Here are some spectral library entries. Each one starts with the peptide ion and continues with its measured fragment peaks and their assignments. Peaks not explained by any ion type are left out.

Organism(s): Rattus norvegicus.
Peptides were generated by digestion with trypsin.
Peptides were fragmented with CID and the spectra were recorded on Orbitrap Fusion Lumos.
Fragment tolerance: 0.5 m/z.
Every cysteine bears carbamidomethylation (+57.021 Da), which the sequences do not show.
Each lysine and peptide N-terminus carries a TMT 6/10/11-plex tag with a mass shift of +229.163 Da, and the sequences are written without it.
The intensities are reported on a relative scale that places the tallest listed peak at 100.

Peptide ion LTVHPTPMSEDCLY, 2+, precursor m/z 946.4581
543.35[21%] b3+|680.40[93%] b4+|681.31[28%] b4+ 13C|
719.62[99%] b11++|799.54[100%] b12++|860.44[34%] b6-H2O+|
878.42[28%] b6+|937.77[63%] precursor-H2O++|1014.30[36%] y8+|
1212.54[44%] y10+
How sure: 99%

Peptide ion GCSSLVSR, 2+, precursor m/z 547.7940
175.15[8%] y1+|245.08[7%] y2-NH3+|534.25[9%] b3+|
538.77[100%] precursor-H2O++|603.26[7%] b4-H2O+|621.21[14%] b4+|
706.31[7%] a5+|734.31[40%] b5+|833.47[45%] b6+|
920.39[28%] b7+
How sure: 99%

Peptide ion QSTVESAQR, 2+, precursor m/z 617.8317
330.18[15%] a1+|358.18[19%] b1+|461.19[76%] y4+|
546.27[22%] b3+|590.41[10%] y5+|608.73[76%] precursor-H2O++|
645.31[20%] b4+|746.37[12%] a5+|774.41[100%] b5+|
843.31[9%] b6-H2O+|861.46[16%] b6+|877.43[57%] y8+|
914.47[10%] b7-H2O+|932.45[19%] b7+|1060.52[30%] b8+
How sure: 99%